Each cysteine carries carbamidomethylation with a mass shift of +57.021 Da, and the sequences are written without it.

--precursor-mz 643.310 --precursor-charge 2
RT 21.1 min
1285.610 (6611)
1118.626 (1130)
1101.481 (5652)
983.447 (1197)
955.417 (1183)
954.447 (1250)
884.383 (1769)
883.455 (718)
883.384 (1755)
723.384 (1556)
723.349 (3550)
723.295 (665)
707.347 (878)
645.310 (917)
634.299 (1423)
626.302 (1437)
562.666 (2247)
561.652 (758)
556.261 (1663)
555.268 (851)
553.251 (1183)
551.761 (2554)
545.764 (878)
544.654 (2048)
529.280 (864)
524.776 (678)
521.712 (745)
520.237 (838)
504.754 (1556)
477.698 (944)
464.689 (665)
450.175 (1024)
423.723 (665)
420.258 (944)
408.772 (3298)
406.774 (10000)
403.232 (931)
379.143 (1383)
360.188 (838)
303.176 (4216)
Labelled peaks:
mz,ion
303.18,y2
555.27,y4
626.30,y5
723.35,y6
883.38,y7
1101.48,y9
403.23,b4
983.45,b9
556.26,b10 2+
634.30,p-H2O 2+
1285.61,p
379.14,int FAC
884.38,y7 iso1
Call: AIFACPAHDQR (0.99)
Mods: only the fixed ones
Chemical formula: C55H84N18O16S
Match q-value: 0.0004
Taxon: Caulobacter vibrioides
Measured neutral mass: 1284.605 Da
Peptide ends: one end was not made by the enzyme
Stretches of unproven order: A1-I2, F3-A4, H8-D9

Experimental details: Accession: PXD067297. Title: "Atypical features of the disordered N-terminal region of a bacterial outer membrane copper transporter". Biological source: Caulobacter vibrioides NA1000. Experimental condition: strain: NA1000; medium: PYE. Protease for the digest: trypsin. The instrument in this experiment was timsTOF Pro.